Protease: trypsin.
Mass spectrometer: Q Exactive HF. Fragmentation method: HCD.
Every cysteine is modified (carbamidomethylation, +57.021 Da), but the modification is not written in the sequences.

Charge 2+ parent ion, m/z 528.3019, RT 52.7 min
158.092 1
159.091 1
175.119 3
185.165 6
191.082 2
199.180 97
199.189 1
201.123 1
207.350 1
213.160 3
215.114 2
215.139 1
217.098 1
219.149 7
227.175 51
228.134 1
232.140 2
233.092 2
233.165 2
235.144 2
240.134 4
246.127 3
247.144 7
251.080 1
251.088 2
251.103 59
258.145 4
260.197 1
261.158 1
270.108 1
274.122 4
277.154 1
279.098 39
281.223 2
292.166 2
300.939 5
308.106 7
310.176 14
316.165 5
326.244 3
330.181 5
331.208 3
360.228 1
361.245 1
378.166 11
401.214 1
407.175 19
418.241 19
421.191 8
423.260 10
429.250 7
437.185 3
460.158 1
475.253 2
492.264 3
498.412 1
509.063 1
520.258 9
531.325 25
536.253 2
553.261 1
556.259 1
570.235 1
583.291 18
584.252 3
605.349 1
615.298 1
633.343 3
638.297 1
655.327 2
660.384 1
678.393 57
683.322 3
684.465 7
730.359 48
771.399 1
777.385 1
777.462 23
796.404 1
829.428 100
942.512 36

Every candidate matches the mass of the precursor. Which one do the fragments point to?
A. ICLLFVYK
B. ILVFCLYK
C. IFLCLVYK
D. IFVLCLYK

Option B, ILVFCLYK.

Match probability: 0.99
Peak annotations: 310.176 y2 +YK | 423.260 y3 +L | 583.291 y4 +C | 730.359 y5 +F | 829.428 y6 +V | 942.512 y7 +L | 227.175 b2 +IL | 326.244 b3 +V | 633.343 b5 +FC | 292.166 y2-H2O | 199.180 a2 | 605.349 a5 | 185.165 internal LV-CO | 213.160 internal LV | 219.149 internal VF-CO | 246.127 internal CL-CO | 247.144 internal VF | 274.122 internal CL | 277.154 internal LY | 308.106 internal FC | 360.228 internal LVF | 407.175 internal VFC | 421.191 internal FCL | 437.185 internal CLY | 520.258 internal LVFC | 584.252 internal FCLY
Another precursor seems to contribute: DYVFLSVGR, charge 2, m/z 528.28; its peaks: 175.119 y1 | 232.140 y2 | 279.098 b2 | 331.208 y3 | 378.166 b3 | 418.241 y4 | 531.325 y5 | 678.393 y6 | 777.462 y7